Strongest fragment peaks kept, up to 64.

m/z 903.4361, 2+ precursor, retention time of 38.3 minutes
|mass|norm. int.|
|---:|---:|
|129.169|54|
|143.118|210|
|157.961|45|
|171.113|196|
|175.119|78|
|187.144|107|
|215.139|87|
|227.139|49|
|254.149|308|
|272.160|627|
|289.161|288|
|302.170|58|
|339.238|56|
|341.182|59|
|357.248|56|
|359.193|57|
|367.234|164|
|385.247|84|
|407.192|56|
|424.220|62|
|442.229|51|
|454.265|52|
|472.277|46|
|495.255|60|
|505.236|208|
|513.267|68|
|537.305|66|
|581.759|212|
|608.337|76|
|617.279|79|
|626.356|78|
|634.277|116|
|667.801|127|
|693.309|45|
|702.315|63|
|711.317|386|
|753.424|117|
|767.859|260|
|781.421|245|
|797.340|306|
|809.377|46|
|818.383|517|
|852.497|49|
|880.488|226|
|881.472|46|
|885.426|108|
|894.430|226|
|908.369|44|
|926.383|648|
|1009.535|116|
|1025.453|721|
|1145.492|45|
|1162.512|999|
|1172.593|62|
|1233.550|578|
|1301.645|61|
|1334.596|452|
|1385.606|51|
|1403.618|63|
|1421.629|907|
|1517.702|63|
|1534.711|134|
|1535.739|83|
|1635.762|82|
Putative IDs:
- GITISTAHVEYESENR (prob. 0.99)
Mods: none
Calculated monoisotopic mass: 1804.8592 Da
Mass error: -0.8 ppm
Explained intensity: 91%
Bonds covered: 13 of 15
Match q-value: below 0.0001
From protein: Elongation factor Tu (tuf1, A1B002)
Order not fixed by the main ion series: G1-I2, S13-E14
Matched peaks: y9 at 1162.512 | y12 at 1421.629 | y8 at 1025.453 | y7 at 926.383 | b3 at 272.160 | y10 at 1233.550 | y14++ at 818.383 | y11 at 1334.596 | y12++ at 711.317 | b3-H2O at 254.149 | y6 at 797.340 | y2 at 289.161 | y13++ at 767.859 | b8 at 781.421 | p-H2O++ at 894.430 | b9 at 880.488 | y9++ at 581.759 | a2 at 143.118 | y4 at 505.236 | b2 at 171.113 | b4-H2O at 367.234 | y13 at 1534.711 | y11++ at 667.801 | a8 at 753.424 | b10 at 1009.535 | y5 at 634.277 | internal IT-CO at 187.144 | internal IT at 215.139 | b4 at 385.247 | y14 at 1635.762 | y10++ at 617.279 | b7-H2O at 626.356 | y1 at 175.119 | b14 at 1517.702 | y12-H2O at 1403.618 | y12-H2O++ at 702.315 | b11 at 1172.593 | b12 at 1301.645 | internal TIS at 302.170 | a4 at 357.248 | b5-H2O at 454.265 | a9 at 852.497 | y14-H2O++ at 809.377 | b5 at 472.277 | y9-NH3 at 1145.492 | y7-H2O at 908.369

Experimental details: The analysed material came from Paracoccus denitrificans SD1. Sample conditions: material: cells. Enzyme used for proteolysis: trypsin. MS/MS on Orbitrap Exploris 480, fragmentation by HCD.